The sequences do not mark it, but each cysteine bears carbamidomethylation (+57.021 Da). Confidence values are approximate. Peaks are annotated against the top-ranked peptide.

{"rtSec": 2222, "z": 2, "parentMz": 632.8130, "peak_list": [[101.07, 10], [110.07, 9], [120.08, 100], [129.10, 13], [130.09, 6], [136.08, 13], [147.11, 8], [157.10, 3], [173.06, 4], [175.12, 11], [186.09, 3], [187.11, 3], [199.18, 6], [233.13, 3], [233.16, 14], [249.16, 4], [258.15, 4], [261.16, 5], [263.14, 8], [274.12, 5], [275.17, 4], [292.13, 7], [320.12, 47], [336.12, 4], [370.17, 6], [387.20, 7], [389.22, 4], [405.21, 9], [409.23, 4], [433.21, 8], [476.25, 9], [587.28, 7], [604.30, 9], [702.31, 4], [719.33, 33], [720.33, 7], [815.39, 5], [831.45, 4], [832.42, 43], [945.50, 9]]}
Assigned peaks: imm. F at 120.08, b3 at 320.12, y7 at 832.42, y6 at 719.33, int(FI-CO) at 233.16, y1-H2O at 129.10, imm. Q at 101.07, a4 at 405.21, y4 at 476.25, y5 at 604.30, y8 at 945.50, b4 at 433.21, y1 at 147.11, a3 at 292.13, y5-NH3 at 587.28, y1-NH3 at 130.09, int(FI) at 261.16, y7-NH3 at 815.39, y2-NH3 at 258.15, y3 at 389.22, y2 at 275.17, y6-NH3 at 702.31, b2 at 173.06
Peptide call: GDFIIN(+0.98)QSNQK - 95%
Chemical formula: C54H85N15O20; Precursor mass error: +1.5 ppm; Intensity explained: 78%; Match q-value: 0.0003; Source protein: Elongation factor G 1 (fusA1, Q1D9P5); Location: 339-349; Species: Myxococcus xanthus

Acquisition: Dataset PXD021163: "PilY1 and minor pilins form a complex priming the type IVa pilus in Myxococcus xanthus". The specimen is from Myxococcus xanthus DK 1622. Conditions of this sample: strain: DK1622 derivative. Proteins were proteolysed with trypsin. Which instrument? Q Exactive.